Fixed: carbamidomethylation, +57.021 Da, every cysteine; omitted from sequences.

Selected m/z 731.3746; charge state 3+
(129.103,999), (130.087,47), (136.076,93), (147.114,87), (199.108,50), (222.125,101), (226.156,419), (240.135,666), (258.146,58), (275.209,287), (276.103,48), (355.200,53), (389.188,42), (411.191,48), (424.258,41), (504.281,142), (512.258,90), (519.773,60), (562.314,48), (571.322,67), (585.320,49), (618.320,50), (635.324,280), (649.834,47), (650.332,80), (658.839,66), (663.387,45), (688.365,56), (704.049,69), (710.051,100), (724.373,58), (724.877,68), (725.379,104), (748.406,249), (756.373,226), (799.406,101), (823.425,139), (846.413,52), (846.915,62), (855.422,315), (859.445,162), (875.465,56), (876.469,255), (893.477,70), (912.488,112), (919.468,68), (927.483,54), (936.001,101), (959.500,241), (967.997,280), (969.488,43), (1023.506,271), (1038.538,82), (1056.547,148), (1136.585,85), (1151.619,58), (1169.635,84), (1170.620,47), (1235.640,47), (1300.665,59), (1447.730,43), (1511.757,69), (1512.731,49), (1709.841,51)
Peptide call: EKPKPTPDYLM[Oxidation]QLMNDKK (very high, 99%)
Elemental formula: C96H158N24O30S2
Calculated monoisotopic mass: 2191.1017 Da
Precursor mass error: +0.1 ppm
Cleavages seen: 14 of 17
Residues the ladder does not order: P5-T6, P7-D8, N15-D16
Peak identities:
147.114	y1+ +K
275.209	y2+ +K
504.281	y4+ +ND
635.324	y5+ +M
748.406	y6+ +L
876.469	y7+ +Q
1023.506	y8+ +M[Oxidation]
512.258	y8++
1136.585	y9+ +L
650.332	y10++ +Y
756.373	y12++ +PD
1709.841	y14+ +PT
855.422	y14++
919.468	y15++ +K
967.997	y16++ +P
688.365	y17+++ +K
258.146	b2+ +EK
355.200	b3+ +P
893.477	b8+
1056.547	b9+ +Y
1169.635	b10+ +L
585.320	b10++
658.839	b11++ +M[Oxidation]
129.103	y1-H2O+
130.087	y1-NH3+
859.445	y7-NH3+
959.500	y8-CH4SO+
1447.730	y12-CH4SO+
724.373	y12-CH4SO++
823.425	y14-CH4SO++
846.413	y14-H2O++
846.915	y14-NH3++
936.001	y16-CH4SO++
240.135	b2-H2O+
663.387	b6-H2O+
875.465	b8-H2O+
1038.538	b9-H2O+
519.773	b9-H2O++
1151.619	b10-H2O+
649.834	b11-H2O++
710.051	p-CH4SO+++
725.379	p-H2O+++
199.108	PT internal
226.156	KP internal
276.103	M[Oxidation]Q internal
389.188	LM[Oxidation]Q internal
411.191	PTPD internal
424.258	PKPT internal
136.076	immonium Y
724.877	y12-CH4SO++ isotope

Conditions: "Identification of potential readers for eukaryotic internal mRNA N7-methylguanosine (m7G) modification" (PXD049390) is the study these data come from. The analysed material came from Homo sapiens. Conditions of this sample: strain: HepG2; material: cell lysate; extract: biotinylated RNA probe streptavidin pull-down; fraction: gel band 07. The enzyme used for digestion was trypsin. The mass spectrometer used for acquisition was Orbitrap Fusion Lumos.